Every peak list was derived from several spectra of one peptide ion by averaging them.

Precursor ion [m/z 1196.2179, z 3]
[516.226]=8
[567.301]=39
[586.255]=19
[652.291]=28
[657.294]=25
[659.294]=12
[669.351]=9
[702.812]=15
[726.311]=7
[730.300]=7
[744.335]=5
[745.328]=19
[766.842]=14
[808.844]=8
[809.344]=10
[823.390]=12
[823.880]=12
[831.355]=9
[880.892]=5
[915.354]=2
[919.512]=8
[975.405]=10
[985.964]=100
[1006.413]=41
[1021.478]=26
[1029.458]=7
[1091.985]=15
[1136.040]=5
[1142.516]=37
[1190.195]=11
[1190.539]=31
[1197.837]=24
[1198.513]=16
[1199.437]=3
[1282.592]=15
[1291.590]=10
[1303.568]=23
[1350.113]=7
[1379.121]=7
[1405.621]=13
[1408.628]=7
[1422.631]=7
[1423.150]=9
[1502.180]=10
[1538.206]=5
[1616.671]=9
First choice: SVC[+57.0215]PAAASSGSGGDNNLAPLDLQTPTVFENDYYR [fairly confident]
PTMs: carbamidomethylation on C3 | Elemental formula: C153H232N42O56S | Theoretical neutral mass: 3585.6318 Da | Residues the ladder does not order: S1-A6, G12-L17, P19-L20, P25-V27, F28-E29, N30-R34
Fragment ions: 567.301 internal PLDLQ, 586.255 b6, 652.291 y10 2+, 657.294 b7, 702.812 y11 2+, 726.311 b8-H2O, 730.300 y5, 766.842 y12 2+, 823.390 y13 2+, 823.880 y13 2+ isotope, 831.355 b9, 880.892 y14 2+, 975.405 b11, 985.964 y16 2+, 1006.413 y7, 1021.478 y17 2+, 1190.195 precursor-H2O 3+, 1190.539 precursor-NH3 3+, 1303.568 y10, 1350.113 y24 2+, 1616.671 b18

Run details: Sample origin: Zea mays. Tandem mass spectra were obtained by CID.